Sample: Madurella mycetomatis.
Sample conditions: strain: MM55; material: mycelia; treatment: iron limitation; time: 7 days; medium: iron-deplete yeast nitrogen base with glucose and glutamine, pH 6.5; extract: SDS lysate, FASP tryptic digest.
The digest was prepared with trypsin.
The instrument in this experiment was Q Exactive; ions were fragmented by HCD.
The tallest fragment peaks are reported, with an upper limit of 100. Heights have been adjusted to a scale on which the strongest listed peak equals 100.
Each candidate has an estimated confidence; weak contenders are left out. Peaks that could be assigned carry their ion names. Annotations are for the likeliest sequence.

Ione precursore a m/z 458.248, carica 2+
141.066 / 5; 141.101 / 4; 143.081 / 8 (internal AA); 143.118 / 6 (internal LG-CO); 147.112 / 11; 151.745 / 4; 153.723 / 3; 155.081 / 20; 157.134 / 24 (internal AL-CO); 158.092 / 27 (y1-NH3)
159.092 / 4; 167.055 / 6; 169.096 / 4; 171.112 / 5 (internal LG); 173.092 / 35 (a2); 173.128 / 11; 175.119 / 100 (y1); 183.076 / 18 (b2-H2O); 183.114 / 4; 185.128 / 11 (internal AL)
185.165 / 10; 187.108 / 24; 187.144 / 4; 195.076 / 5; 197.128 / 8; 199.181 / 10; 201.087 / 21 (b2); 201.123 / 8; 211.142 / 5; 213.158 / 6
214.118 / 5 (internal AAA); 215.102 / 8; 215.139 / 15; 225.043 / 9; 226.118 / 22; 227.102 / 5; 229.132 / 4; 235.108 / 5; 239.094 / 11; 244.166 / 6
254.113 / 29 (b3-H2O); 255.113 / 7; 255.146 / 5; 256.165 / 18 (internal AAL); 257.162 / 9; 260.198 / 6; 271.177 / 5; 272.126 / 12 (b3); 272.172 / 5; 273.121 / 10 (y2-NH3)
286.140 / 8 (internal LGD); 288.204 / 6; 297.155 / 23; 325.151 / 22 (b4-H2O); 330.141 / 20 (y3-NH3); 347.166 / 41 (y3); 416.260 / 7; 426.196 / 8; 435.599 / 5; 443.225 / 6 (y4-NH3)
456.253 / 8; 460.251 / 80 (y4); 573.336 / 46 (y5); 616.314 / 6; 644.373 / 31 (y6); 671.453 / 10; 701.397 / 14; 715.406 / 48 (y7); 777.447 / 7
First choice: EAAALLGDR
Estimated confidence: confident, 99%
Alternative assignments: -
Mods: none; Calculated monoisotopic mass: 914.4821 Da; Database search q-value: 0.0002; Organism: Madurella mycetomatis; Measured neutral mass: 914.481 Da; Specificity: one end was not made by the enzyme